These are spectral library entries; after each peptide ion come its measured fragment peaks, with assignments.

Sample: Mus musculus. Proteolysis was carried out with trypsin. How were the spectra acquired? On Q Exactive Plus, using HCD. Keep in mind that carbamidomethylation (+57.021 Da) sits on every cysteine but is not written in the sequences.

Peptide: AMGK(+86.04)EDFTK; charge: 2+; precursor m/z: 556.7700
104.053 0.11 immonium M;
110.072 0.09;
120.081 0.08 immonium F;
127.087 1.00;
129.103 0.26 y1-H2O;
130.087 0.07 y1-NH3;
136.076 0.31;
143.118 0.06;
147.077 0.04;
147.113 0.17 y1;
152.107 0.15;
155.082 0.04;
170.118 0.45;
173.477 0.06;
175.090 0.69 a2;
175.120 0.06;
187.145 0.09;
197.105 0.04;
199.181 0.12;
203.085 0.12 b2;
225.099 0.06;
227.176 0.05;
235.145 0.06;
248.161 0.14 y2;
254.151 0.05;
255.136 0.05;
263.140 0.26;
272.162 0.26;
320.125 0.10;
338.136 0.04;
343.235 0.04;
361.204 0.03;
395.231 0.15 y3;
400.229 0.07;
401.206 0.04 internal GK(+86.04)E;
403.205 0.03 internal MGK(+86.04);
409.221 0.03;
443.746 0.08;
496.256 0.05;
500.288 0.04;
510.258 0.19 y4;
516.236 0.05;
526.247 0.03;
537.320 0.05;
563.318 0.15;
567.242 0.03;
617.282 0.04;
621.291 0.07 y5-H2O;
624.351 0.07;
639.300 0.28 y5;
662.391 0.07;
672.405 0.03;
676.400 0.28;
722.423 0.06;
775.473 0.13;
850.513 0.04;
853.437 0.10 y6;
886.480 0.05;
887.495 0.04;
892.442 0.11 y7-H2O;
910.244 0.04;
910.456 0.79 y7;
943.521 0.08;
1041.489 0.05 y8
P(correct): 90%

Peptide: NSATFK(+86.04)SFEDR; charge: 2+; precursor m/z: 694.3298
110.071 0.10;
115.050 0.06;
120.081 0.24 immonium F;
129.066 0.09;
129.102 0.11;
131.081 0.05 internal SA-CO;
136.076 0.21;
147.113 0.08;
152.107 0.15;
157.061 0.13;
159.077 0.05 internal SA;
159.092 0.08;
170.118 0.54;
173.093 0.06 internal AT;
173.473 0.08;
174.087 0.28 a2;
175.119 0.60 y1;
184.072 0.12 b2-H2O;
185.056 0.06 b2-NH3;
187.144 0.22;
202.083 0.62 b2;
207.114 0.23 internal SF-CO;
217.082 0.05;
221.130 0.08;
230.115 0.06;
235.109 0.09 internal SF;
237.098 0.05;
238.083 0.06;
242.113 0.08;
255.109 0.15 b3-H2O;
256.091 0.16 b3-NH3;
273.119 0.26 b3;
290.145 0.26 y2;
326.169 0.07;
339.130 0.08;
344.184 0.06;
356.156 0.14 b4-H2O;
374.169 0.08 b4;
419.189 0.07 y3;
434.215 0.05 y6(2+);
461.250 0.07;
508.242 0.06;
549.235 0.06 y4-NH3;
566.259 0.20 y4;
571.299 0.05;
636.267 0.06 y5-NH3;
653.291 1.00 y5;
676.347 0.05;
804.426 0.06;
805.404 0.09;
849.409 0.10 y6-H2O;
867.421 0.72 y6;
916.443 0.05;
933.447 0.10;
997.473 0.08 y7-NH3;
1014.491 0.66 y7;
1046.539 0.11;
1097.511 0.05;
1098.559 0.05;
1115.539 0.74 y8;
1168.559 0.08 y9-H2O;
1186.583 0.34 y9;
1273.600 0.05 y10;
1283.591 0.08
P(correct): 90%

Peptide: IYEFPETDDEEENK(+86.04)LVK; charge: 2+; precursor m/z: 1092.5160
120.081 0.09 immonium F;
129.102 0.06 y1-H2O;
130.086 0.05 y1-NH3;
136.076 0.43 immonium Y;
147.114 0.09 y1;
170.118 0.13;
173.484 0.07;
187.145 0.04;
199.108 0.15 internal PE-CO;
217.134 0.03;
227.103 0.23 internal PE;
231.114 0.09;
246.182 0.09 y2;
249.125 0.09 internal EF-CO;
249.160 1.00 a2;
265.119 0.06 internal YE-CO;
277.121 0.04 internal EF;
277.155 0.90 b2;
293.114 0.31 internal YE;
310.142 0.04 internal PET-H2O;
328.152 0.08 internal PET;
329.183 0.06 internal NK(+86.04);
359.267 0.07 y3;
378.202 0.03 a3;
406.199 0.40 b3;
440.187 0.05;
443.182 0.11 internal PETD;
458.224 0.03 internal ENK(+86.04);
540.195 0.03;
558.207 0.09 internal PETDD;
573.397 0.08 y4;
587.274 0.04;
637.260 0.05;
687.253 0.05 internal PETDDE;
687.443 0.11 y5;
807.382 0.07 y13-H2O(2+);
816.382 0.06 y13(2+);
816.503 0.03;
816.897 0.08;
831.334 0.03;
833.290 0.03;
889.919 0.03 y14(2+);
945.331 0.08;
945.533 0.09 y7;
946.346 0.05;
1047.417 0.05;
1059.387 0.06;
1060.371 0.04;
1074.579 0.10 y8;
1076.411 0.05;
1189.599 0.11 y9;
1190.618 0.05;
1245.534 0.03;
1255.505 0.03;
1273.506 0.10;
1304.640 0.11 y10;
1305.622 0.05;
1386.598 0.03;
1387.618 0.03;
1405.671 0.15 y11;
1517.691 0.03 y12-NH3;
1534.713 0.04 y12;
1631.767 0.17 y13;
1934.799 0.03
P(correct): 90%

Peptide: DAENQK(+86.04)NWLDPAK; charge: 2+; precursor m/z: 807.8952
102.055 0.07 immonium E;
110.071 0.04;
120.081 0.11;
129.103 0.19 y1-H2O;
130.086 0.07 y1-NH3;
132.076 0.03;
141.102 0.05 internal PA-CO;
147.113 0.25 y1;
152.107 0.10;
155.081 0.03;
159.077 0.28 a2;
159.092 0.03 immonium W;
169.098 0.10 internal PA;
170.118 0.22;
173.478 0.09;
187.072 0.25 b2;
187.145 0.18;
200.140 0.07 y2-H2O;
201.087 0.03 internal AE;
213.085 0.03;
215.139 0.05;
218.151 0.16 y2;
226.083 0.11 internal EN-H2O;
228.134 0.05;
243.110 0.05 internal NQ;
244.093 0.05 internal EN;
273.134 0.03 internal NW-CO;
284.124 0.03 internal DPA;
297.194 0.03 y3-H2O;
301.128 0.04 internal NW;
315.204 1.00 y3;
316.115 0.11 b3;
326.173 0.03 internal LDP;
329.182 0.07 internal K(+86.04)N;
337.116 0.05;
354.139 0.04;
377.168 0.03;
412.223 0.04 y4-H2O;
430.160 0.08 b4;
430.231 0.25 y4;
440.216 0.05;
457.243 0.05 internal NQK(+86.04);
515.260 0.05 internal K(+86.04)NW;
529.243 0.04 internal NWLD;
536.249 0.03;
541.189 0.05 b5-NH3;
543.317 0.11 y5;
558.218 0.05 b5;
584.313 0.03 y9-H2O(2+);
713.391 0.03;
729.399 0.12 y6;
743.370 0.04;
772.352 0.03 b6;
817.451 0.05;
826.417 0.03 y7-NH3;
843.440 0.23 y7;
853.423 0.04;
940.402 0.03;
1051.542 0.03;
1057.570 0.15 y8;
1168.597 0.04 y9-NH3;
1282.661 0.04 y10-NH3;
1299.676 0.06 y10;
1324.586 0.03
P(correct): 90%